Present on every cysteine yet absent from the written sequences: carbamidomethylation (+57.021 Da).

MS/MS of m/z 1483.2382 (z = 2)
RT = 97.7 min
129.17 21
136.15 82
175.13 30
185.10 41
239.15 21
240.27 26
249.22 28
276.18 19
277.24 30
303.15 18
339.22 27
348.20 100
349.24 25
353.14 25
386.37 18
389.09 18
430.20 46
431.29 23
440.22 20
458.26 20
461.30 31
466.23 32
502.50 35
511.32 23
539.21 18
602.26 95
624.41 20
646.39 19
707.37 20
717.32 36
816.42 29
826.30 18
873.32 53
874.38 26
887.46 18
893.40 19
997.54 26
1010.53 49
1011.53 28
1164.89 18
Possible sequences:
#1 AIYLYTATFQDAEVAQAVHGVDGDLAAR, very likely
Modifications: none
Formula: C132H201N35O43
Error: +0.0 ppm
Explained intensity: 55%
Cleavages seen: 11 of 27
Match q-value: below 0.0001
Protein's organism: Mycolicibacterium smegmatis
Observed mass: 2964.462 Da
Fragment assignments: 175.13 is y1, 430.20 is y4, 602.26 is y6, 717.32 is y7, 816.42 is y8, 873.32 is y9, 1010.53 is y10, 185.10 is b2, 348.20 is b3, 461.30 is b4, 624.41 is b5, 707.37 is b6-H2O, 136.15 is imm. Y, 874.38 is y9 M+1, 1011.53 is y10 M+1

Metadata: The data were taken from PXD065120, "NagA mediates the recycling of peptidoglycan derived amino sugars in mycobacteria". Taxonomy: Mycolicibacterium smegmatis. Recorded for this sample: material: whole cells; medium: Middlebrook 7H9; time: mid-exponential phase (OD600 0.8); genotype: nagA deletion mutant. Digestion of the proteins employed trypsin. Measurements were performed with Orbitrap Fusion as the instrument. Low-resolution MS/MS; allow 0.5 m/z on fragment masses.